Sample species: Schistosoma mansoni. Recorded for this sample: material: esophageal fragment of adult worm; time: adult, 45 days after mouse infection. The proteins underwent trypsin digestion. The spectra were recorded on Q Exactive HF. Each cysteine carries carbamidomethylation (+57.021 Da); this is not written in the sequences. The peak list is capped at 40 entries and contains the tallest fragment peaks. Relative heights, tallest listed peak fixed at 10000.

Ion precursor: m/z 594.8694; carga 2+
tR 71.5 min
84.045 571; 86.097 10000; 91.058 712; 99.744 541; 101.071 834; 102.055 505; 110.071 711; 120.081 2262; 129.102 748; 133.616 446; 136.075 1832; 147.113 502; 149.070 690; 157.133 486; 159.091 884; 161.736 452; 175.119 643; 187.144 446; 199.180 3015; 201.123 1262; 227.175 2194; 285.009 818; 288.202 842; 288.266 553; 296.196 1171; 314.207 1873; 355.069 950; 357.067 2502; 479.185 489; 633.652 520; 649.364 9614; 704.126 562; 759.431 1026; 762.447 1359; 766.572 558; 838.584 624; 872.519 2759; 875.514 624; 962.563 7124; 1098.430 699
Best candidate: LLSLLPTLYR
P(correct): 0.99
Other possibilities: n/a
Modified residues: none
Formula: C57H97N13O14
Monoisotopic mass: 1187.7278 Da
Error: -3.0 ppm
Share of listed intensity explained: 62%
From protein: TIP120 domain-containing protein (A0A5K4FDT4)
Position in protein: 515-524
Organism: Schistosoma mansoni
Observed mass: 1187.724 Da
Stretches of unproven order: P6-Y9
Fragment assignments:
- immonium L/I, 86.097
- immonium Y, 136.075
- y1, 175.119
- a2, 199.180
- int LS, 201.123
- b2, 227.175
- b3-18, 296.196
- b3, 314.207
- y5, 649.364
- y6, 762.447
- y8, 962.563